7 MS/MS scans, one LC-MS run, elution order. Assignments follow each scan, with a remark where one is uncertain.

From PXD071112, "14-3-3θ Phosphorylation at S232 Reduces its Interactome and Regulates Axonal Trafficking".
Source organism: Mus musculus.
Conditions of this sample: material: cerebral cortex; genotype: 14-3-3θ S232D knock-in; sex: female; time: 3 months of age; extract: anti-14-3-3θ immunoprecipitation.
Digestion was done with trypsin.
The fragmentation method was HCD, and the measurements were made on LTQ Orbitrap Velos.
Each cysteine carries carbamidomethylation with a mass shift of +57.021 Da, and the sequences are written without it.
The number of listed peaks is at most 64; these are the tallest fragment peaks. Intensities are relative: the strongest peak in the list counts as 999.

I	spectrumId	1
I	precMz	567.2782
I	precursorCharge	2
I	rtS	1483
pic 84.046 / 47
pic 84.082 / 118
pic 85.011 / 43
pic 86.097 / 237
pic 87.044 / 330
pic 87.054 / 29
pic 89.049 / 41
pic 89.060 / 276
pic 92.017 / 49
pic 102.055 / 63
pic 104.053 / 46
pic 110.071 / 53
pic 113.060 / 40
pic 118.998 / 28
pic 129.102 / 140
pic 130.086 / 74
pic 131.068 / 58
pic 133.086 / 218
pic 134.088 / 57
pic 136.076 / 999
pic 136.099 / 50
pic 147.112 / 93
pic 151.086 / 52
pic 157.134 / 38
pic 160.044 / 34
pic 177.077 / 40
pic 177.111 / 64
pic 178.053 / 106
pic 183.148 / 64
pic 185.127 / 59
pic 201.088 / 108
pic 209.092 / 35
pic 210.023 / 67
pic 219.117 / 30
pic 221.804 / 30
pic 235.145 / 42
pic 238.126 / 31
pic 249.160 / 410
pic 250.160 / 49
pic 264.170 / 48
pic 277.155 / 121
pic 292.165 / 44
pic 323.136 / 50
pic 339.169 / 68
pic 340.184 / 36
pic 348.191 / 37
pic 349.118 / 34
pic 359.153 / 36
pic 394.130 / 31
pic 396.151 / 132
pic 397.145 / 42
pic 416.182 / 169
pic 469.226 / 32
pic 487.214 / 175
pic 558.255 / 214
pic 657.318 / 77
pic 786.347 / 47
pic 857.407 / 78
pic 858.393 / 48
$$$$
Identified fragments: 84.05 = imm E-H2O, 84.08 = imm K-NH3, 86.10 = imm L/I, 102.06 = imm E, 129.10 = y1-H2O+, 130.09 = y1-NH3+, 136.08 = imm Y, 147.11 = y1+, 157.13 = LA-CO internal, 185.13 = LA internal, 201.09 = AE internal, 249.16 = a2+, 277.16 = b2+, 348.19 = b3+, 359.15 = y3+, 416.18 = y4+, 487.21 = y5+, 558.26 = y6+, 657.32 = y7+, 786.35 = y8+, 857.41 = y9+
ID: YLAEVAAGD(-h2o)DK
Probability: 0.45
Not ruled out: YLAEVAAGDD(-h2o)K, 0.45
Source protein: 14-3-3 protein zeta/delta (Ywhaz, P63101)

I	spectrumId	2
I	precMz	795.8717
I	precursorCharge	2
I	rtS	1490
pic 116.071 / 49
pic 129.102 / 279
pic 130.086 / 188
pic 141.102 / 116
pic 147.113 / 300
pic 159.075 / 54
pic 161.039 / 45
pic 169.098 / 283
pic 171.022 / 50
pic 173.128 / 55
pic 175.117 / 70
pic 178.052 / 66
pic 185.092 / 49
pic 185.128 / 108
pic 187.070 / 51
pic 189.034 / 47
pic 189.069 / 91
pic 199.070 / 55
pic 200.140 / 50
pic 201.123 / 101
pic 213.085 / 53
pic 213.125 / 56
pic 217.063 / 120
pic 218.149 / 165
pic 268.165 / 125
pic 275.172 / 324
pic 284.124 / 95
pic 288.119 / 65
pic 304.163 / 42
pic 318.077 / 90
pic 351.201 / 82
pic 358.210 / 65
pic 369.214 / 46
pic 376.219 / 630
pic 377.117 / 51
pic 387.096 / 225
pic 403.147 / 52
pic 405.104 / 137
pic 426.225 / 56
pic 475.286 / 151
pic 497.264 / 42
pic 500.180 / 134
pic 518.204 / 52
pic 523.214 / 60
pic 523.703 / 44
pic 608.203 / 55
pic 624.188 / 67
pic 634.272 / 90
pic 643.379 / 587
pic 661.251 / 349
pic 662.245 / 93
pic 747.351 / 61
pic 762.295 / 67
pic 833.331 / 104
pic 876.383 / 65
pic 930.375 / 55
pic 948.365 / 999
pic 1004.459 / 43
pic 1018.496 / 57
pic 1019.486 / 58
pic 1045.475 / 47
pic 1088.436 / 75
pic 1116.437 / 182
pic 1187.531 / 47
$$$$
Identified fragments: 129.10 = y1-H2O+, 130.09 = y1-NH3+, 141.10 = PA-CO internal, 147.11 = y1+, 159.08 = TG internal, 169.10 = PA internal, 185.09 = DP-CO internal, 187.07 = AD internal, 199.07 = D(-h2o)T internal, 200.14 = y2-H2O+, 201.12 = y2-NH3+, 213.09 = DP internal, 217.06 = b2-H2O+, 218.15 = y2+, 268.17 = PAV internal, 275.17 = y3+, 284.12 = ADP internal, 288.12 = TAD internal, 358.21 = y4-H2O+, 369.21 = PAVT internal, 376.22 = y4+, 475.29 = y5+, 643.38 = y7+, 661.25 = b6+, 762.30 = b7+, 833.33 = b8+, 948.37 = b9+, 1116.44 = b11+
ID: M(ox)SESLD(-h2o)TADPAVTGAK
Probability: 0.40
Not ruled out: M(ox)S(-h2o)ESLDTADPAVTGAK, 0.25; M(ox)SESLDTAD(-h2o)PAVTGAK, 0.10; M(ox)SES(-h2o)LDTADPAVTGAK, 0.05

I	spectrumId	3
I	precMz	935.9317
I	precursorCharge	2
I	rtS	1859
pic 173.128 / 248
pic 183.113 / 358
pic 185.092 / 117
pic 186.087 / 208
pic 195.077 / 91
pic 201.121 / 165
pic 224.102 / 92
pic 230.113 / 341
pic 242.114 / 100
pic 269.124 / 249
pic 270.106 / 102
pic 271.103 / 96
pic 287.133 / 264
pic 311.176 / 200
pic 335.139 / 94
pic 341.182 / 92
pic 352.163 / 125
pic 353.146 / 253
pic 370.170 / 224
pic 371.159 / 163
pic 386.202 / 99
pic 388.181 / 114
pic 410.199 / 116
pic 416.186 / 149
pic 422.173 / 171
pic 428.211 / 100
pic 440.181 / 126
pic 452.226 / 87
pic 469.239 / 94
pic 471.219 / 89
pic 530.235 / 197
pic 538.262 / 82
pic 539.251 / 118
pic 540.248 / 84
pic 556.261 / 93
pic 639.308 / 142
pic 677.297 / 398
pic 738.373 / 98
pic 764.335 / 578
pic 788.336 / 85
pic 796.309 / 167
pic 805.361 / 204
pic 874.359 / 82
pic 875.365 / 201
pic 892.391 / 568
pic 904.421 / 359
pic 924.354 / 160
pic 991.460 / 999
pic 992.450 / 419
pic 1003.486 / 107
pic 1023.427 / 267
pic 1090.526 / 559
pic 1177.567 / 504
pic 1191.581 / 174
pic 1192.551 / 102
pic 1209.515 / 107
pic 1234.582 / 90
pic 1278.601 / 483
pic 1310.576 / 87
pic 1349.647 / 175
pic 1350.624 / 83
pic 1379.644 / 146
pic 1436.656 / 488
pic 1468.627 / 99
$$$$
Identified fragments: 242.11 = b3-CH4SO+, 1090.53 = y8+, 1177.57 = y9+
ID: SAM(ox)ASLDSEVREECLR selected as M+2
Probability: 0.55

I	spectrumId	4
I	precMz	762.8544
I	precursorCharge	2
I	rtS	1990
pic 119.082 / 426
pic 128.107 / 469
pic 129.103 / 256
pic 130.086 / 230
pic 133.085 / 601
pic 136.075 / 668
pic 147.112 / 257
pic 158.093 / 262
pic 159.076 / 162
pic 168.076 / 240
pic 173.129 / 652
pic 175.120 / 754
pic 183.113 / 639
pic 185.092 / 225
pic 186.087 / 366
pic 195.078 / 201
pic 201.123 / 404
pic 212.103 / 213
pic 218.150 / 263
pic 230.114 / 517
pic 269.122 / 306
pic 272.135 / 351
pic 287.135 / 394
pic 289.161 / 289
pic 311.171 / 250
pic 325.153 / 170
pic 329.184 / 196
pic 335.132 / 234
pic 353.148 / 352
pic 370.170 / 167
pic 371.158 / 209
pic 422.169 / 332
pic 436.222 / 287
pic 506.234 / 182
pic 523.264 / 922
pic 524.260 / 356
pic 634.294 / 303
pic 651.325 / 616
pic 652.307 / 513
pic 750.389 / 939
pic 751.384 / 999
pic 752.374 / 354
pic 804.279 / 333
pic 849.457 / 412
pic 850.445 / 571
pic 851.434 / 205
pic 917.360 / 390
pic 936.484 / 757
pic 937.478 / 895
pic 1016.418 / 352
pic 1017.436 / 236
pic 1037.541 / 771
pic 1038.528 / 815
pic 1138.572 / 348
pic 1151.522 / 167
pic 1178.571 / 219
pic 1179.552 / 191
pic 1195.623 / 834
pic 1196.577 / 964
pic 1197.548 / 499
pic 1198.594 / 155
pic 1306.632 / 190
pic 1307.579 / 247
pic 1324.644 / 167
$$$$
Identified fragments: 129.10 = y1-H2O+, 130.09 = y1-NH3+, 136.08 = imm Y, 147.11 = y1+, 201.12 = y2-NH3+, 218.15 = y2+, 329.18 = y3-NH3+, 804.28 = b6+, 917.36 = b7+, 1016.42 = b8+, 1307.58 = b10+
ID: (+26)-M(ox)DDREDLVYQAK
Probability: 0.30

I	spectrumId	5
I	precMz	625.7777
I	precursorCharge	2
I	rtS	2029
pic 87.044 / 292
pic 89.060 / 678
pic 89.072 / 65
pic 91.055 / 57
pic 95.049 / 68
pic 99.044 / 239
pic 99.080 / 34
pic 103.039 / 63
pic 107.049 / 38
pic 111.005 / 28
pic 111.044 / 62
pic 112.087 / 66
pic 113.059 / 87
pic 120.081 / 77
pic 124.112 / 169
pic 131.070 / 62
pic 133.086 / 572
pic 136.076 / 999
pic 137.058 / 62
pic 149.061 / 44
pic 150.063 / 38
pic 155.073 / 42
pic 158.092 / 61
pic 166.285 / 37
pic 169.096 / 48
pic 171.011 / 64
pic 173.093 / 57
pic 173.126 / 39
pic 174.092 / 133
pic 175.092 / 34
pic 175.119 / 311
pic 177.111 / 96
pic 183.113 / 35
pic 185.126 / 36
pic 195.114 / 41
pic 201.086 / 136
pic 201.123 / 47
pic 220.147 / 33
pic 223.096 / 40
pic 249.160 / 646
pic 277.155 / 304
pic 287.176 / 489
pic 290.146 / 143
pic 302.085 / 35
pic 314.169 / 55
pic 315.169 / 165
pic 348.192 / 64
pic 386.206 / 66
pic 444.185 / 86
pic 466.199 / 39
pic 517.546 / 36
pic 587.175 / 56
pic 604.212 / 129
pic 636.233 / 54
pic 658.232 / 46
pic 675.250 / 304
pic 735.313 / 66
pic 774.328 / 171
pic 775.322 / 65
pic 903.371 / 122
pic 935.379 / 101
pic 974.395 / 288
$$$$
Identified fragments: 112.09 = imm R-NH3, 136.08 = imm Y, 158.09 = y1-NH3+, 173.09 = AE-CO internal, 175.12 = y1+, 201.09 = AE internal, 249.16 = a2+, 277.16 = b2+, 290.15 = y2+, 314.17 = LAE internal, 348.19 = b3+, 444.19 = y4+, 604.21 = y5+, 658.23 = y6-NH3+, 675.25 = y6+, 774.33 = y7+, 903.37 = y8+, 974.40 = y9+
ID: YLAEVACGD(-h2o)DR
Probability: 0.85
Bond coverage: 8 of 10
Source protein: 14-3-3 protein theta (Ywhaq, P68254)

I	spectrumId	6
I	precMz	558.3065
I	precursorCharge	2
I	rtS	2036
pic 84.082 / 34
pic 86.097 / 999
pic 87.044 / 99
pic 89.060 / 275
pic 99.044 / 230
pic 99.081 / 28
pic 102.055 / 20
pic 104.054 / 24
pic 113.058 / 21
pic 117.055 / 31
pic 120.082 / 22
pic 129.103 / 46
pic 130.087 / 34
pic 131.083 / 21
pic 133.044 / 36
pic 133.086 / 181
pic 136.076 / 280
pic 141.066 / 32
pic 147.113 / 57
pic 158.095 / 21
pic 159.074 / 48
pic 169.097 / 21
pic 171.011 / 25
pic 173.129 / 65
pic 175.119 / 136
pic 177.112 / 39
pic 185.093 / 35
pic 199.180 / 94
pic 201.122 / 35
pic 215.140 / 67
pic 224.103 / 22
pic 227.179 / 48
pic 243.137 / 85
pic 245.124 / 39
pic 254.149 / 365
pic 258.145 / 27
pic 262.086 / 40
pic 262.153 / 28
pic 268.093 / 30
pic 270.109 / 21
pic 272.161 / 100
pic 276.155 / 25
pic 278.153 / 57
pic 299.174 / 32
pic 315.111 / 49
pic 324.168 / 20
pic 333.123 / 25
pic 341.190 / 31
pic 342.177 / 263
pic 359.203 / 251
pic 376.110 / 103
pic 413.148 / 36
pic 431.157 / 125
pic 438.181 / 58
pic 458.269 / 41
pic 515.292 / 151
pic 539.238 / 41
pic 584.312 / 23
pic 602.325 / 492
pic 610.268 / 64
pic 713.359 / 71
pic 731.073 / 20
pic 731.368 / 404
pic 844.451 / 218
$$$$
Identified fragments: 84.08 = imm K-NH3, 86.10 = imm L/I, 102.06 = imm E, 129.10 = y1-H2O+, 130.09 = y1-NH3+, 147.11 = y1+, 173.13 = IS-CO internal, 201.12 = IS internal, 254.15 = b3-H2O+, 272.16 = b3+, 584.31 = y5-H2O+, 602.33 = y5+, 713.36 = y6-H2O+, 731.37 = y6+, 844.45 = y7+
ID: AISLEGEP(ox)RK
Probability: 0.35

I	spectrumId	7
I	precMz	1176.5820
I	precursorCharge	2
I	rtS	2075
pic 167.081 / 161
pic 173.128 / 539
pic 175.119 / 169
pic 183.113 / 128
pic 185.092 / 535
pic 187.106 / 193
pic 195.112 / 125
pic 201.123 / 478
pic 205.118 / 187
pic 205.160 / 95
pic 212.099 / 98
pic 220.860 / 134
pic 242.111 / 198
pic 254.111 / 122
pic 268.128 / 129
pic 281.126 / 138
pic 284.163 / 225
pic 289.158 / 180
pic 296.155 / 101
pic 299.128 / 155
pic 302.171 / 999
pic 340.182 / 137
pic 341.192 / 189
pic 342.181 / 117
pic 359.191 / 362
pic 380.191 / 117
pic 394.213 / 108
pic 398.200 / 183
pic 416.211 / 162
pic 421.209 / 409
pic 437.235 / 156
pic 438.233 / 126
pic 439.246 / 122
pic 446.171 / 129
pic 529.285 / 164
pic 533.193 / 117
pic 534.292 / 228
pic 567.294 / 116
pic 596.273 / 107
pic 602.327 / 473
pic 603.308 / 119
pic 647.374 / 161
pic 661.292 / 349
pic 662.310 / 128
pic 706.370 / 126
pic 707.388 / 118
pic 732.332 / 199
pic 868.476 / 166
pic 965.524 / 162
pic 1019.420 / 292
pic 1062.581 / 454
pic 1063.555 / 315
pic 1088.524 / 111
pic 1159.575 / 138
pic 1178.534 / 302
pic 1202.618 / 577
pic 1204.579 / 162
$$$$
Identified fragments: 173.13 = a2+, 183.11 = b2-H2O+, 187.11 = y2-H2O+, 201.12 = b2+, 205.12 = y2+, 242.11 = GPS internal, 284.16 = y3-H2O+, 302.17 = y3+, 359.19 = y4+, 398.20 = y5-H2O+, 416.21 = y5+, 421.21 = PPPE internal, 437.24 = PPEL internal, 438.23 = b5-H2O+, 446.17 = PSTC internal, 534.29 = PPPEL internal, 647.37 = PPPELL internal, 661.29 = PSTCSK internal, 868.48 = y9+, 965.52 = y10+, 1062.58 = y11+
ID: TVAPSTCSKPTCPPPELLGGPSV
Probability: 0.90
Bond coverage: 8 of 22